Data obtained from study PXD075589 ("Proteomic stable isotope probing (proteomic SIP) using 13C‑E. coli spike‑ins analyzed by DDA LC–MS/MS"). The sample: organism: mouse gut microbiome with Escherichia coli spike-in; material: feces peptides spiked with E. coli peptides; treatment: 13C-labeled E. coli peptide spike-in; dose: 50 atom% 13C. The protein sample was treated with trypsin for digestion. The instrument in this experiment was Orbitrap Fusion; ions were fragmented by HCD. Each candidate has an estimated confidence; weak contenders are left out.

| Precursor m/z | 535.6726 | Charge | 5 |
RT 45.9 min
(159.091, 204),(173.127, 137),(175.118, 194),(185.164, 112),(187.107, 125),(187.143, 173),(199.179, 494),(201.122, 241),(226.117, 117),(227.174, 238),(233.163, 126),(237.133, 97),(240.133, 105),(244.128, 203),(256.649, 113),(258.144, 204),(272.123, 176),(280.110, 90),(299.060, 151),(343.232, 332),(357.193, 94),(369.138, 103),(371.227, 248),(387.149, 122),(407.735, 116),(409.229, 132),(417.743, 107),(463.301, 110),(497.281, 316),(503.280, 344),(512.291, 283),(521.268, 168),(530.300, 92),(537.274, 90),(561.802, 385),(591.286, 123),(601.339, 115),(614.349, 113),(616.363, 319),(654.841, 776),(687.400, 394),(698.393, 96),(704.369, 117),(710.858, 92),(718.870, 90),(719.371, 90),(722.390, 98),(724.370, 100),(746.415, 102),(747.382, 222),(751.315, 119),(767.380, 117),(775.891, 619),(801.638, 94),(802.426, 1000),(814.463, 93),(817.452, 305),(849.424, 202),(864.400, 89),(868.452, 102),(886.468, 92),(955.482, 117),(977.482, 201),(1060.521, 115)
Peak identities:
  175.118 y1 +R
  512.291 y4 +THV
  256.649 y4(2+)
  724.370 y6 +PD
  497.281 y8(2+) +IR
  561.802 y9(2+) +E
  654.841 y10(2+) +W
  718.870 y11(2+) +Q
  747.382 y12(2+) +G
  775.891 y13(2+) +G
  849.424 y14(2+) +F
  227.174 b2 +II
  463.301 b4 +VH
  746.415 b7 +PAD
  817.452 b8 +A
  409.229 b8(2+)
  977.482 b9 +C[Carbamidomethyl]
  591.286 b11(2+) +FG
  767.380 y13-NH3(2+)
  199.179 a2
  237.133 int. VH
  159.091 imm. W
  719.371 y11(2+) M+1
Top candidate: IIVHPADAC[Carbamidomethyl]FGGQWEIRPDTHVR
Estimated confidence: near certain, 99%
Mods: carbamidomethylation on C9
Chemical formula: C119H180N36O33S
Theoretical neutral mass: 2673.3234 Da
Error: +1.2 ppm
Share of listed intensity explained: 44%
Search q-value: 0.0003
Neutral mass: 2673.327 Da